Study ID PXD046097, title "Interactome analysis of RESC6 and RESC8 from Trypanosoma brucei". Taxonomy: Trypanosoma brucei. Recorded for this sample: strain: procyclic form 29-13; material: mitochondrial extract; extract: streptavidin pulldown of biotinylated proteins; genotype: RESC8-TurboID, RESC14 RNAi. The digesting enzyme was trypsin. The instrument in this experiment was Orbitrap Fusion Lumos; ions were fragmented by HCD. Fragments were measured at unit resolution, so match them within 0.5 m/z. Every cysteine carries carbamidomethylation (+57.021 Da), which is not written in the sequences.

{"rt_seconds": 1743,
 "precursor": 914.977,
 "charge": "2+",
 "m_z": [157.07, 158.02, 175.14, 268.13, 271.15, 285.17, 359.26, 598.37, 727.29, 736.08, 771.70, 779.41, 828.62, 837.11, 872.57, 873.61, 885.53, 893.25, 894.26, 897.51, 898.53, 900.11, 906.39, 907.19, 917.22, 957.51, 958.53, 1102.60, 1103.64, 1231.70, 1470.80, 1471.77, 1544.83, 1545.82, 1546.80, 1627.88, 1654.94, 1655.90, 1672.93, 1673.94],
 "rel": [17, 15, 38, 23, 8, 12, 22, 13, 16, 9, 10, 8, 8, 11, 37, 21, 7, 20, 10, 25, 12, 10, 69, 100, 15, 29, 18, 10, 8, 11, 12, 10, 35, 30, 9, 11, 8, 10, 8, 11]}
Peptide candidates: {"RKPSEETEPSVTEAIR": 0.99}
Mods: none; Chemical formula: C76H129N23O29; Matched intensity: 64%; Bonds covered: 8 of 15; Species: Trypanosoma brucei; Order not fixed by the main ion series: P3-E5, T7-E8, P9-E13
Labelled peaks: 157.07 = y_1-18, 175.14 = y_1, 268.13 = b_2-17, 271.15 = y_2-17, 285.17 = b_2, 359.26 = y_3, 598.37 = b_5, 727.29 = b_6, 736.08 = b_13^2, 771.70 = b_14^2, 837.11 = y_15^2, 872.57 = y_8, 873.61 = y_8+i, 906.39 = precursor-18^2, 957.51 = b_8, 958.53 = b_8+i, 1102.60 = y_10, 1103.64 = y_10+i, 1231.70 = y_11, 1470.80 = b_13, 1471.77 = b_13+i, 1544.83 = y_14, 1545.82 = y_14+i, 1655.90 = y_15-17, 1672.93 = y_15